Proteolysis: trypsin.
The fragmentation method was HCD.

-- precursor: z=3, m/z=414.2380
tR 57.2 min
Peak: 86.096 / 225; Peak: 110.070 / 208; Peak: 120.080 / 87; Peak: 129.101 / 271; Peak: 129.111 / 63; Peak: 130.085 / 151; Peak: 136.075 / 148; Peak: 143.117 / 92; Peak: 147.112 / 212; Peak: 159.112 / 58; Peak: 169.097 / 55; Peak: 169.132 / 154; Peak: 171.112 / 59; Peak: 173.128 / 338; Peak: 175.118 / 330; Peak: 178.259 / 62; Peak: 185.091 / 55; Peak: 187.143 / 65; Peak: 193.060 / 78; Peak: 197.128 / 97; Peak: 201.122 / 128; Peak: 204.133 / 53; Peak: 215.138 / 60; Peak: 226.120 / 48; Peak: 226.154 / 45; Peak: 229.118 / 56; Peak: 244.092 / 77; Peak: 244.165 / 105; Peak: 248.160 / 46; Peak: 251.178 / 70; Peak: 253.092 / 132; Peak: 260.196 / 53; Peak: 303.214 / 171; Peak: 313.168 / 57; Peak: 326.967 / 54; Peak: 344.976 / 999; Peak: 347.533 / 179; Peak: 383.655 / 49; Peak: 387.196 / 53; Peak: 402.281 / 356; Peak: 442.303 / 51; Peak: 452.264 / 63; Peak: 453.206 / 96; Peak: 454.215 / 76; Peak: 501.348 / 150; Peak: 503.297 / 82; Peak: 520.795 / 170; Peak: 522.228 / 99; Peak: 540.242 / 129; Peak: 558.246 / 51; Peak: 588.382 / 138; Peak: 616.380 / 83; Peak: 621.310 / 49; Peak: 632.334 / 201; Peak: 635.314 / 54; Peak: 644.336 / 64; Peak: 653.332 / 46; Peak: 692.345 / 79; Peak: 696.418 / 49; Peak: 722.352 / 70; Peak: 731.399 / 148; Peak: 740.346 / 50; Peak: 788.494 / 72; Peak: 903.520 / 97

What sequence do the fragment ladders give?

Precursor: m/z 414.2380; charge: 3+; neutral mass: 1239.692 Da.

In the y series, reading runs from the C-terminus and begins at water plus a proton (19.018):
y1 175.118: +156.100 = R
y2 303.214: +128.096 = K
y3 402.281: +99.067 = V
y4 501.348: +99.067 = V
y5 588.382: +87.034 = S
y7 788.494: +200.112 = a gap consistent with L/I + S, or T + V
y8 903.520: +115.026 = D
Remainder from the last y ion to MH+: 337.18 = unidentified residues

Here is the b series, read from the N-terminus and starting from a proton (1.007):
b2 201.122: +200.115 = a gap consistent with L/I + S, or T + V
b4 453.206: +252.084 = a gap consistent with D + H
b5 540.242: +87.036 = S
b6 653.332: +113.090 = L/I
b7 740.346: +87.014 = S

Across the two ladders, b 201.122 to the complement of y 903.520: 137.06 = H

What the steps support is [200.115]HDSLSVVKR; they leave the rest open. L = Leu or Ile.

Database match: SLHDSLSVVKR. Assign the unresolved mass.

SL weighs 200.116, for the gap of 200.115.
Peptide mass: 1239.694 Da (calculated).

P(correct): 99%
Peaks accounted for:
175.118,y1
303.214,y2
402.281,y3
501.348,y4
251.178,y4(2+)
588.382,y5
788.494,y7
903.520,y8
452.264,y8(2+)
520.795,y9(2+)
347.533,y9(3+)
201.122,b2
453.206,b4
540.242,b5
653.332,b6
740.346,b7
522.228,b5-H2O
635.314,b6-H2O
722.352,b7-H2O
173.128,a2
86.096,L/I immonium
110.070,H immonium
129.111,R immonium